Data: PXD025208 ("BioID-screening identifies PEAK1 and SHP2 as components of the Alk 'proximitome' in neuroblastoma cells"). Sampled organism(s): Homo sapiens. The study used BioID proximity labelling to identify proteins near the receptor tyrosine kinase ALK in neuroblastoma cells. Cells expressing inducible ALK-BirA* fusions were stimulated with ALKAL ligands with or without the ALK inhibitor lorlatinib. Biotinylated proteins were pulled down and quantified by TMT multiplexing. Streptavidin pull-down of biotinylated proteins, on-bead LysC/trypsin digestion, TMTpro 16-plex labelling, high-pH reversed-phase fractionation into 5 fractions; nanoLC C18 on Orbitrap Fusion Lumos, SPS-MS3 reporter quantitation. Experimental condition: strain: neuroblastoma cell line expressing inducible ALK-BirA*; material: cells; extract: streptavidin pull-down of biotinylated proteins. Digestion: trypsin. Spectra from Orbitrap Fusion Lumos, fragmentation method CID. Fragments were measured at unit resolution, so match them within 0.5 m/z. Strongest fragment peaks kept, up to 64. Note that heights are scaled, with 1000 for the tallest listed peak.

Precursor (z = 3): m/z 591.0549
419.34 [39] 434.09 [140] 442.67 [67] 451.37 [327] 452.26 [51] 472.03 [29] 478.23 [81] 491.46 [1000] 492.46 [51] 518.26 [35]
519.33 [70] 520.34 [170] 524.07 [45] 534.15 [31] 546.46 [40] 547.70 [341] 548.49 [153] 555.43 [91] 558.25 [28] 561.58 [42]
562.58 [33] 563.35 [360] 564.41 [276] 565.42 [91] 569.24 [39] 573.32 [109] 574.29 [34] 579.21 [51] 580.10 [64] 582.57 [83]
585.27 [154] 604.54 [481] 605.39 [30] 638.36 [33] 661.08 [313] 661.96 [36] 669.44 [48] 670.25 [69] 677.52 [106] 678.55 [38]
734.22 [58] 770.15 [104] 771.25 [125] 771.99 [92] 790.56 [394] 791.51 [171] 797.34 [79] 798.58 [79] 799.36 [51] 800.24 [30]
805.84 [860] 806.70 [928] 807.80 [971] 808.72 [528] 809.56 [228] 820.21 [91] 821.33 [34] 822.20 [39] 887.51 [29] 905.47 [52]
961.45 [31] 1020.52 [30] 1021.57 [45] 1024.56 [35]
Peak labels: y1 at 451.37, y2 at 564.41, y3 at 677.52, y4 at 790.56, y6^2+ at 669.44, b3^2+ at 491.46, b4^2+ at 547.70, b5^2+ at 604.54, b6^2+ at 661.08, precursor-H2O^3+ at 585.27, y1 isotope at 452.26, y2 isotope at 565.42, y3 isotope at 678.55, y4 isotope at 791.51
Rank 1: (tmtpro)-EK(tmtpro)DLLIK(tmtpro) [0.99]
Molecular formula: C63[13C]21H146N12[15N]6O21
Theoretical neutral mass: 1770.1437 Da
Precursor mass error: -0.4 ppm
Matched intensity: 37%
Backbone bonds with an ion: 5 of 6